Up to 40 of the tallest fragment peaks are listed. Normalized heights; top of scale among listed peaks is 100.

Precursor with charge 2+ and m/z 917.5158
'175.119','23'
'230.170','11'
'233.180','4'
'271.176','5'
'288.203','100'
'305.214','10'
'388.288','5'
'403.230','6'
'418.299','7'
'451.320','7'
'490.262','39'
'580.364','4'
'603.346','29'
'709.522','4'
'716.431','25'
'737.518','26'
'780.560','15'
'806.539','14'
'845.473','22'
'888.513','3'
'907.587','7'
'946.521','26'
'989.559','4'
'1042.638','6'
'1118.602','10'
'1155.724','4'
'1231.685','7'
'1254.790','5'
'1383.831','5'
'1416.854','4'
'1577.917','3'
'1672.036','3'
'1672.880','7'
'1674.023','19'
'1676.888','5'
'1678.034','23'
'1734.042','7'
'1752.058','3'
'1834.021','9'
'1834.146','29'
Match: [TMTpro]-K[TMTpro]C[Trioxidation]TELISDIR (90%)
Elemental formula: C65[13C]14H138N16[15N]4O26S; Cleavages seen: 9 of 9; Source protein: Nebulette (NEBL, O76041); Residues: 44-53; Order not shown by the fragments: none
Peak annotations:
- 175.119: y1
- 288.203: y2
- 403.230: y3
- 490.262: y4
- 603.346: y5
- 716.431: y6
- 845.473: y7
- 946.521: y8
- 737.518: b1
- 888.513: b2
- 989.559: b3
- 1118.602: b4
- 1231.685: b5
- 271.176: y2-NH3
- 709.522: a1
- 1834.021: parent
- 305.214: cleaved tag

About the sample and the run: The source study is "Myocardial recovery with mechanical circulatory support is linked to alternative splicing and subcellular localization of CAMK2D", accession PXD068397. The sample originates from Homo sapiens. Digestion: trypsin. Mass spectrometer: Q Exactive HF-X. The software merged each recognised isotope cluster into one peak at charge 1.